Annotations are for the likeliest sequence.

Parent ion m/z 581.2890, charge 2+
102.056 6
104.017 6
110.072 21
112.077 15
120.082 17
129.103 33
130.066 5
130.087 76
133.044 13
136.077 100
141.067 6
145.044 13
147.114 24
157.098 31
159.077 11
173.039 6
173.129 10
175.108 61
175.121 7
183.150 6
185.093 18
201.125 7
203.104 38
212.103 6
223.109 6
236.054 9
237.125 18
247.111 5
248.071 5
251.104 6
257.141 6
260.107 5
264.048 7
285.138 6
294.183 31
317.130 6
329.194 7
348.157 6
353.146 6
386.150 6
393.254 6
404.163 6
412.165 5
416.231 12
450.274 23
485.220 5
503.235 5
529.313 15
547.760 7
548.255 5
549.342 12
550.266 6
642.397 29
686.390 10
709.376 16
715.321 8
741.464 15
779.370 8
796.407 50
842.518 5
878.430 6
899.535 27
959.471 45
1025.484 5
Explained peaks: 147.11 [y1]; 294.18 [y2]; 393.25 [y3]; 450.27 [y4]; 549.34 [y5]; 709.38 [y6]; 796.41 [y7]; 959.47 [y8]; 203.10 [b2]; 129.10 [y1-H2O]; 130.09 [y1-NH3]; 185.09 [b2-H2O]; 348.16 [b3-H2O]; 175.11 [a2]; 157.10 [int VG]; 223.11 [int YS-CO]; 248.07 [int SC[+57.0215]]; 251.10 [int YS]; 260.11 [int C[+57.0215]V]; 317.13 [int C[+57.0215]VG]; 404.16 [int SC[+57.0215]VG]; 120.08 [imm. F]; 133.04 [imm. C(cam)]; 136.08 [imm. Y]
Peptide: TTYSC[+57.0215]VGVFK - 99%
Error: +8.5 ppm; Explained intensity: 63%; Source protein: Endoplasmic reticulum chaperone BiP (HSPA5, P11021); Residues: 37-46; Precursor neutral mass: 1160.563 Da

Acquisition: The sample originates from Homo sapiens. Sample conditions: method: Q Exactive, LC-MS/MS. Precursors were fragmented using HCD.